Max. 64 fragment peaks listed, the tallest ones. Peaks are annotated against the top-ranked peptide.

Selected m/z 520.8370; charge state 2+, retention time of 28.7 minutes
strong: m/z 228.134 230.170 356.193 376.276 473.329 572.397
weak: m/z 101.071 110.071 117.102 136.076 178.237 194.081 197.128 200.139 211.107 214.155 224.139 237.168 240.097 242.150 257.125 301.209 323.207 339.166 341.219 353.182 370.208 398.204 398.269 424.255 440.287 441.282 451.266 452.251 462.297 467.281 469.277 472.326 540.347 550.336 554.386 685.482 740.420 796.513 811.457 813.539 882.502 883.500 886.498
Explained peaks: 376.276 -> y(1) | 473.329 -> y(2) | 572.397 -> y(3) | 685.482 -> y(4) | 813.539 -> y(5) | 228.134 -> b(2) | 356.193 -> b(3) | 469.277 -> b(4) | 554.386 -> y(3)-H2O | 796.513 -> y(5)-NH3 | 211.107 -> b(2)-NH3 | 339.166 -> b(3)-NH3 | 451.266 -> b(4)-H2O | 452.251 -> b(4)-NH3 | 550.336 -> b(5)-H2O | 200.139 -> a(2) | 441.282 -> a(4) | 197.128 -> int(VP) | 214.155 -> int(QL-CO) | 242.150 -> int(QL) | 257.125 -> int(QQ) | 341.219 -> int(QLV) | 370.208 -> int(QQL) | 101.071 -> Imm-Q | 230.170 -> intact tag
ID: VQQLVPK(tmt), probability 99%
Formula: C45[13C]4H86N11[15N]O12; Calculated monoisotopic mass: 1039.6593 Da; Matched intensity: 79%; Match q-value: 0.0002; Protein: Actinin alpha 4 (ACTN4, A0ABI8AA22); Position in protein: 739-745; Organism: Felis catus

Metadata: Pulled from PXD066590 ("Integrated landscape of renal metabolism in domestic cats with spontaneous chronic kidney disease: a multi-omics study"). Sample origin: Felis catus. Recorded for this sample: material: kidney medulla. The peptides result from digestion with trypsin. Data were collected on Orbitrap Fusion Lumos.